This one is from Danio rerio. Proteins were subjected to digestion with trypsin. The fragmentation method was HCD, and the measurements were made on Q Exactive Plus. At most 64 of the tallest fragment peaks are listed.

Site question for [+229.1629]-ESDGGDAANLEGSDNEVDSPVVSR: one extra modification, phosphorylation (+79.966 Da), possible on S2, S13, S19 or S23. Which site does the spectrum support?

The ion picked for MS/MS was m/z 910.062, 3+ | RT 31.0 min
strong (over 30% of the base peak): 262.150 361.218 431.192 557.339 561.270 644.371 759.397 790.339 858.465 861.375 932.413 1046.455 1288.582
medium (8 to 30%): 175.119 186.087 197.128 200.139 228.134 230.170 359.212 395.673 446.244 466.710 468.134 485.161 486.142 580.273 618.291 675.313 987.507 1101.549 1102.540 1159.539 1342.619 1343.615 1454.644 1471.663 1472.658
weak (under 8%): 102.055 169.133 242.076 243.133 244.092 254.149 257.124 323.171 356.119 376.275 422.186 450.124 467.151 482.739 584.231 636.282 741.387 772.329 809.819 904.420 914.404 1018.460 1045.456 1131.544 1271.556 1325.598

The site turns out to be S13: [+229.1629]-ESDGGDAANLEGS[+79.9663]DNEVDSPVVSR. S13 fits y6 at 644.371, y7 at 759.397 and y8 at 858.465; the alternative, S19, fails to. Judged by y2 at 262.150, y6 at 644.371 and y7 at 759.397, the fit is to S13 and not to S23. Supporting ion data: b6 at 790.339, b8 at 932.413 and b9 at 1046.455. Fit: S13, not S2.

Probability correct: 0.99
Annotation: b6 790.339; y6 644.371; y7 759.397; b9 1046.455; y2 262.150; b8 932.413; b7 861.375; y8 858.465; y5 557.339; b3 561.270; y3 361.218; b11 1288.582; y13-H3PO4 isotope 1343.615; b10 1159.539; y1 175.119; y13-H3PO4 1342.619; y9 987.507; int. AN 186.087; y14-H3PO4 isotope 1472.658; b1 359.212; int. NL-CO 200.139; tag ion 230.170; y10 1101.549; int. NL 228.134; b5 675.313; b4 618.291; b2 446.244; int. PV 197.128; y14-H3PO4 1471.663; a8 904.420; int. PV-CO 169.133; b11-NH3 1271.556; b8-H2O 914.404; int. NE 244.092; int. LE 243.133; a9 1018.460; a10 1131.544; int. LEGS[+79.9663] 467.151; immonium E 102.055; b6-H2O 772.329; int. AAN 257.124; y7-H2O 741.387